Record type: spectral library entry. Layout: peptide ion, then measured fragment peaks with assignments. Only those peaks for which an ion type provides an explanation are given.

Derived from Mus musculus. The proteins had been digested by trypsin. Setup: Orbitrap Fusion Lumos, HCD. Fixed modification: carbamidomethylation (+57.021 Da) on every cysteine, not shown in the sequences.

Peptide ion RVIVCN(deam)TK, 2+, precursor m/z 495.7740
[129.102, 332] y1-H2O
[130.086, 118] y1-NH3
[147.112, 216] y1
[230.149, 99] y2-H2O
[248.160, 582] y2
[369.261, 85] b3
[440.335, 66] a4
[468.329, 140] b4
[486.766, 97] p-H2O++
[487.264, 103] p-NH3++
[523.222, 53] y4
[726.360, 96] b6-NH3
[743.389, 1000] b6
[844.435, 102] b7
Probability: 0.98